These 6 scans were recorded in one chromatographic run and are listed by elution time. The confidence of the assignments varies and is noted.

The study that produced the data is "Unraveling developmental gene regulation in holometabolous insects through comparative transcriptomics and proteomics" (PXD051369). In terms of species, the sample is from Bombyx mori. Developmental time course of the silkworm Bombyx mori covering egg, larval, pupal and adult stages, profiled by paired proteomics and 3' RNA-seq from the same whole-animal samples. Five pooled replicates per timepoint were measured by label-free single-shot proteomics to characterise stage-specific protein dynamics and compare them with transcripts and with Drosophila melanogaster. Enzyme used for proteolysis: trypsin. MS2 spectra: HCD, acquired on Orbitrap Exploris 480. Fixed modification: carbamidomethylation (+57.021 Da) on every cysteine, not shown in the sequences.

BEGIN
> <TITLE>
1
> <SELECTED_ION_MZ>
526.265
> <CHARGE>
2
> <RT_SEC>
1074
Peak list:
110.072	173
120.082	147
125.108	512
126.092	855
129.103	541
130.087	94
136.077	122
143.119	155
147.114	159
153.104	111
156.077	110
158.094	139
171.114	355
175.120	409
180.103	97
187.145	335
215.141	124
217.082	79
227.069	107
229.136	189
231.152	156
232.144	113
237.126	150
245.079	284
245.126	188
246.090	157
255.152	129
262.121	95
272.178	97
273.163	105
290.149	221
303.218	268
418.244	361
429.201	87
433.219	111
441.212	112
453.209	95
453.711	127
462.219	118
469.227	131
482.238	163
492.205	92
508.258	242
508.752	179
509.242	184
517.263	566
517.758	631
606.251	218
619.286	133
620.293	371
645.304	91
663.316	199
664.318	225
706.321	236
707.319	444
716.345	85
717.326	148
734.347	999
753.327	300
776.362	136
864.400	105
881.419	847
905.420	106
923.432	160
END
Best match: (+42.01)-KFNSDDRK (confidence 85%)
Mods: acetylation on the N-terminus
Peaks accounted for:
120.08 → imm F
129.10 → y1-H2O
130.09 → y1-NH3
143.12 → a1
147.11 → y1
171.11 → b1
303.22 → y2
418.24 → y3
441.21 → y7^2+
453.21 → b7^2+
517.26 → precursor-H2O^2+
517.76 → precursor-NH3^2+
716.35 → y6-H2O
717.33 → y6-NH3
734.35 → y6
864.40 → y7-NH3
881.42 → y7
905.42 → b7

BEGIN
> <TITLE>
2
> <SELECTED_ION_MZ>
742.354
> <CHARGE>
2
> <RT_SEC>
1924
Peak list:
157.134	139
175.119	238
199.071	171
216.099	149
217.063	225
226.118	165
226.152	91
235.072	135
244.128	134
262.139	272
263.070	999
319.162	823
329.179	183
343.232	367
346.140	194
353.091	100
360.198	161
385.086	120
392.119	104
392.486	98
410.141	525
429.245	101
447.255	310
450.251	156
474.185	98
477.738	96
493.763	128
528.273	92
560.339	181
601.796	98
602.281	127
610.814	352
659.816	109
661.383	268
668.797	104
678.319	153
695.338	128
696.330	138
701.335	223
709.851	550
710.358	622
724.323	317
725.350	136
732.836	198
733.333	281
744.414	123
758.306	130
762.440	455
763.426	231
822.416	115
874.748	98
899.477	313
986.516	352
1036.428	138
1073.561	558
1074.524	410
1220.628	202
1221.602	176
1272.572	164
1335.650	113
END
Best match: M(+15.99)DFSSHTTLKGDK selected as M+1 (confidence 99%)
Mods: oxidation on M1
Peaks accounted for:
199.07 → b2-CH4SO
235.07 → a2
244.13 → y2-H2O
262.14 → y2
263.07 → b2
319.16 → y3
343.23 → int. TLK
346.14 → b3-CH4SO
410.14 → b3
429.25 → y4-H2O
447.26 → y4
450.25 → y8^2+
493.76 → y9^2+
528.27 → y10-H2O^2+
560.34 → y5
602.28 → b11-H2O^2+
610.81 → y11^2+
659.82 → y12-NH3^2+
661.38 → y6
668.80 → b12^2+
709.85 → precursor-CH4SO^2+
710.36 → precursor-CH4SO^2+ iso1
732.84 → precursor-H2O^2+
733.33 → precursor-NH3^2+
744.41 → y7-H2O
758.31 → b7-CH4SO
762.44 → y7
899.48 → y8
986.52 → y9
1036.43 → b9
1073.56 → y10
1220.63 → y11
1335.65 → y12

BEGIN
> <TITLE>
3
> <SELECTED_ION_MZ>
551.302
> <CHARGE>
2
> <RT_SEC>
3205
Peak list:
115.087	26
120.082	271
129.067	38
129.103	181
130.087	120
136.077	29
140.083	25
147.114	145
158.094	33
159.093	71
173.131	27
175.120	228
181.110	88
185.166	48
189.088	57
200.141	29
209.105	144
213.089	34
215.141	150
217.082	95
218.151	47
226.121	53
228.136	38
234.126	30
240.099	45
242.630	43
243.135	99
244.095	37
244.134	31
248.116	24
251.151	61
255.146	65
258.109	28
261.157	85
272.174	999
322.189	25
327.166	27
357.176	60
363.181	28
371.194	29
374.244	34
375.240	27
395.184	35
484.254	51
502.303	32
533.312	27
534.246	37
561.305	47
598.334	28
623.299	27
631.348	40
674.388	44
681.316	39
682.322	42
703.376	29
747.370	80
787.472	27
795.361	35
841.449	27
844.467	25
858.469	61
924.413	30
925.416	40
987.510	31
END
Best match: IENLEQLNK selected as M+1 (confidence 90%)
Mods: none
Peaks accounted for:
129.10 → y1-H2O
130.09 → y1-NH3
147.11 → y1
215.14 → a2
243.14 → b2
261.16 → y2
357.18 → b3
374.24 → y3
502.30 → y4
631.35 → y5
841.45 → y7-NH3
858.47 → y7
987.51 → y8

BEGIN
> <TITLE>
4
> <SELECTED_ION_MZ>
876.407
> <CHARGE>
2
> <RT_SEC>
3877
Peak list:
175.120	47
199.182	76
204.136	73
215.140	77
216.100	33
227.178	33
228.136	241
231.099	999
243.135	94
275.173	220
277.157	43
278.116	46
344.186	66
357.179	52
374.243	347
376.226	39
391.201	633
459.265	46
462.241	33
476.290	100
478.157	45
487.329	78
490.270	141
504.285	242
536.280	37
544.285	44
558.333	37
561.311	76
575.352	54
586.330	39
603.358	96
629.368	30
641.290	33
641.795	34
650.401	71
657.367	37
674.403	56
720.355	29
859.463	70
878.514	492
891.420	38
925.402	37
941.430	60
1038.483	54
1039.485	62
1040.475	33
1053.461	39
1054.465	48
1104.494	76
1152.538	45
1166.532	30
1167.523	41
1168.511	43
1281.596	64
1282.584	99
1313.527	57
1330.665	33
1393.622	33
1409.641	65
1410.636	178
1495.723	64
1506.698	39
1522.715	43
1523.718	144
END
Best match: unidentified

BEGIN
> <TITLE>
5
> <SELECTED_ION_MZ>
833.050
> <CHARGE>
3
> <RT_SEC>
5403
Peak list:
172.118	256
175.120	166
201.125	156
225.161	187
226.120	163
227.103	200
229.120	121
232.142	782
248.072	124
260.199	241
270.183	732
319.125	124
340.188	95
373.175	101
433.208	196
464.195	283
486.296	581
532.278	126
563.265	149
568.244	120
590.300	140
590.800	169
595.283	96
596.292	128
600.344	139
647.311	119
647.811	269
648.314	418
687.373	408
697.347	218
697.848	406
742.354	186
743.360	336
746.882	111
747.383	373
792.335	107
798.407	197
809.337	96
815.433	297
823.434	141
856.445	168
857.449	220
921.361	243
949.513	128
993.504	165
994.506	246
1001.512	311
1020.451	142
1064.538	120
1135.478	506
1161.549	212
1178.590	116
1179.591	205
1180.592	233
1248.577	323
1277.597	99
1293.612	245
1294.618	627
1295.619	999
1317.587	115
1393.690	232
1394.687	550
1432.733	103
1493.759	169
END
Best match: YYHVGGDEVDLSCWQSNPELK selected as M+1 (confidence 99%)
Mods: only the fixed ones
Peaks accounted for:
260.20 → y2
340.19 → int. PEL
464.20 → b3
486.30 → y4
563.27 → b4
568.24 → b10^2+
600.34 → y5
687.37 → y6
792.34 → b7
798.41 → y7-NH3
815.43 → y7
1001.51 → y8
1020.45 → b9
1135.48 → b10
1161.55 → y9
1248.58 → precursor^2+
1317.59 → b12-H2O

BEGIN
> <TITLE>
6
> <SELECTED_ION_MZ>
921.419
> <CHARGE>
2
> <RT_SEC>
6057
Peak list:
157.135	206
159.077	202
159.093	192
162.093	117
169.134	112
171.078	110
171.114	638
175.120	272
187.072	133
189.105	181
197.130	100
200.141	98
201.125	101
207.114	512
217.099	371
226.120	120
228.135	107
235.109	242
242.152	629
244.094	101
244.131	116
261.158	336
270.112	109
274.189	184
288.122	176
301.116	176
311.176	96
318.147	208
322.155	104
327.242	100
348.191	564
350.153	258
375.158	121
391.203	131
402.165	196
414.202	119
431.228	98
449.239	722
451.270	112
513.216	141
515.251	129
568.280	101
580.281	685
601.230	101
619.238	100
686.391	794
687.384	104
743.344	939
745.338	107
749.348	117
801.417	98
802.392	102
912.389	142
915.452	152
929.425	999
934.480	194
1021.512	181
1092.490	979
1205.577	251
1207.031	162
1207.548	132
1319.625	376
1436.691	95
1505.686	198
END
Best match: FSTGENLYWYMTSNK selected as M+1 (confidence 99%)
Mods: none
Peaks accounted for:
159.08 → int. TG
159.09 → imm W
187.07 → int. GE
200.14 → int. NL-CO
207.11 → a2
217.10 → b2-H2O
228.14 → int. NL
235.11 → b2
244.09 → int. EN
244.13 → y2-NH3
261.16 → y2
270.11 → int. TGE-H2O
288.12 → int. TGE
301.12 → int. GEN
318.15 → b3-H2O
322.16 → int. YW-CO
348.19 → y3
350.15 → int. YW
391.20 → int. NLY
402.17 → int. TGEN
414.20 → int. GENL
431.23 → y4-H2O
449.24 → y4
513.22 → int. YWY
580.28 → y5
619.24 → b6-NH3
743.34 → y6
749.35 → b7
929.43 → y7
1092.49 → y8
1205.58 → y9
1319.63 → y10
1505.69 → y12